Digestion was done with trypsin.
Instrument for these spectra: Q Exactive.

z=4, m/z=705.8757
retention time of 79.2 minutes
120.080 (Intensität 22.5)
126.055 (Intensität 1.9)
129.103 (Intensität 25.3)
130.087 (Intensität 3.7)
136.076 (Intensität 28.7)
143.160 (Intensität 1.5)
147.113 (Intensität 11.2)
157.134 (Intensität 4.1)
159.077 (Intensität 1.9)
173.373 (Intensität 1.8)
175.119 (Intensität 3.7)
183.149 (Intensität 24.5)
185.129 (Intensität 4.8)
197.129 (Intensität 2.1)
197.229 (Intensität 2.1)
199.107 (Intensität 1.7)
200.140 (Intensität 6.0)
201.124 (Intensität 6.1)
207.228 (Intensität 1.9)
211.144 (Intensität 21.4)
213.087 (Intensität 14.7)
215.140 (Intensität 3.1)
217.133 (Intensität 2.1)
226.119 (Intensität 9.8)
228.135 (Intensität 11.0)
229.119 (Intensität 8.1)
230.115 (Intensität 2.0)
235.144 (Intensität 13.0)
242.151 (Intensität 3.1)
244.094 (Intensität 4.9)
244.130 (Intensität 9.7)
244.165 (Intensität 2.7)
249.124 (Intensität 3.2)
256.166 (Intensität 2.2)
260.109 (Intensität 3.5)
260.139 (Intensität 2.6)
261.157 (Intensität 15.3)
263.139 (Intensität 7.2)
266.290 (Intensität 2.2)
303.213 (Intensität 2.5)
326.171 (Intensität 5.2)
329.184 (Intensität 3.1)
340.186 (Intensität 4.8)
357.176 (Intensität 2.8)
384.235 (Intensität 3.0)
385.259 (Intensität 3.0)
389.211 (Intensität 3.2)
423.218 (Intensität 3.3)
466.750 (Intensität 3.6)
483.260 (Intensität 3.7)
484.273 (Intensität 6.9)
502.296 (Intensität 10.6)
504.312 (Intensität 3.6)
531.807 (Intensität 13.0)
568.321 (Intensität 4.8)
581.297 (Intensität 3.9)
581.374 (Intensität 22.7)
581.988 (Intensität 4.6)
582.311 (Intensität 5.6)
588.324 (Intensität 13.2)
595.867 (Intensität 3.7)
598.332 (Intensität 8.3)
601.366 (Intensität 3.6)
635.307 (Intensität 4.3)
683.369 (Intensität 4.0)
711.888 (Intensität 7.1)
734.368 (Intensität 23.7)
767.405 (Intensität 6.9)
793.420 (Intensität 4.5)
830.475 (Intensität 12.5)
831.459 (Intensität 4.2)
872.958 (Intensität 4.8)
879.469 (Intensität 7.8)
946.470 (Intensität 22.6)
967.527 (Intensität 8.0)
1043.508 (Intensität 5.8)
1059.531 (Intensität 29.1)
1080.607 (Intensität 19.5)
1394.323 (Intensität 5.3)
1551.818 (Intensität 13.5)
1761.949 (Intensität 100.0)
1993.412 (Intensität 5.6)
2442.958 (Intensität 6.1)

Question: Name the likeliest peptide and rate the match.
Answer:
  YVDKEVPDLPLENLDIHTQVLQNK (confidence 99%)

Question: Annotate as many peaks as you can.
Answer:
- y1-H2O, 129.103
- y1-NH3, 130.087
- imm. Y, 136.076
- y1, 147.113
- internal-LP-CO, 183.149
- internal-VP, 197.129
- internal-NL-CO, 200.140
- internal-EV-CO, 201.124
- internal-LP, 211.144
- internal-PD, 213.087
- internal-NL, 228.135
- internal-EV, 229.119
- internal-TQ, 230.115
- a2, 235.144
- internal-LQ, 242.151
- internal-EN, 244.094
- y2-NH3, 244.130
- y2, 261.157
- b2, 263.139
- internal-EVP, 326.171
- internal-TQV, 329.184
- internal-PLE, 340.186
- internal-LEN, 357.176
- y3, 389.211
- y8²⁺, 484.273
- y4, 502.296
- y9-H2O²⁺, 531.807
- y10²⁺, 598.332
- y5, 601.366
- b5, 635.307
- y12²⁺, 711.888
- b6, 734.368
- y13-H2O²⁺, 767.405
- y7, 830.475
- y15-NH3²⁺, 872.958
- b8, 946.470
- y8, 967.527
- b9, 1059.531
- y9, 1080.607
- y13, 1551.818
- y15, 1761.949

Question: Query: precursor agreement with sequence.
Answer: Calculation gives m/z 705.8749, hence an error of +1.1 ppm.

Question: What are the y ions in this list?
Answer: y1, y2, y3, y4, y5, y7, y8, y9, y10, y12, y13 and y15.

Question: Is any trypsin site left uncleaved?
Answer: Missed sites: 1, after K4.